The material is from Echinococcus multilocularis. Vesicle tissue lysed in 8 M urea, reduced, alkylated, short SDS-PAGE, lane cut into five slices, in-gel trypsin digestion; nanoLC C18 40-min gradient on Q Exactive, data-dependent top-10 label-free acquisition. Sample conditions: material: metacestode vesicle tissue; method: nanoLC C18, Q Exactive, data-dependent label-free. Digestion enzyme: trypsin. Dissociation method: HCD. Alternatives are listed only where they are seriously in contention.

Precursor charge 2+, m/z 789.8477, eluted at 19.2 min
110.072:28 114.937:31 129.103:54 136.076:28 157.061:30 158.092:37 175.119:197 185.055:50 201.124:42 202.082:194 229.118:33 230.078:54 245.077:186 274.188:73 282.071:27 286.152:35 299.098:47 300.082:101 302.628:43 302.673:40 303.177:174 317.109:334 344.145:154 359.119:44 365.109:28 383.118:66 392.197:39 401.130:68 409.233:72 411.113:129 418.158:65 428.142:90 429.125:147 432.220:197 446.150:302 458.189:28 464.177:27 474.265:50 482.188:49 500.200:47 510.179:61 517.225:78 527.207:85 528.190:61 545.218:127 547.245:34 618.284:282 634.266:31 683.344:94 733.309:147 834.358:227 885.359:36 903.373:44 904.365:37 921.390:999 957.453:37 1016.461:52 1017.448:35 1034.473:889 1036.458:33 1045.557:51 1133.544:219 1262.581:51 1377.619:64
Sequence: SNDEVISTDADEQR - 99%
Modifications: none | Calculated mass: 1577.6805 Da | Bonds covered: 12 of 13 | Protein match: Abhydrolase domain containing protein 16A (EmuJ_000445400, A0A068Y4V7) | Neutral mass: 1577.681 Da | Residues the ladder does not order: S1-N2
Assignments: [(175.119, "y1"), (303.177, "y2"), (432.220, "y3"), (547.245, "y4"), (618.284, "y5"), (733.309, "y6"), (834.358, "y7"), (921.390, "y8"), (1034.473, "y9"), (1133.544, "y10"), (1262.581, "y11"), (1377.619, "y12"), (202.082, "b2"), (317.109, "b3"), (446.150, "b4"), (545.218, "b5"), (158.092, "y1-NH3"), (286.152, "y2-NH3"), (903.373, "y8-H2O"), (904.365, "y8-NH3"), (1016.461, "y9-H2O"), (1017.448, "y9-NH3"), (185.055, "b2-NH3"), (299.098, "b3-H2O"), (300.082, "b3-NH3"), (428.142, "b4-H2O"), (429.125, "b4-NH3"), (527.207, "b5-H2O"), (528.190, "b5-NH3"), (418.158, "a4"), (517.225, "a5"), (201.124, "int(IS)"), (229.118, "int(EV)"), (230.078, "int(ND)"), (245.077, "int(DE)"), (344.145, "int(DEV)"), (359.119, "int(NDE)"), (458.189, "int(NDEV)")]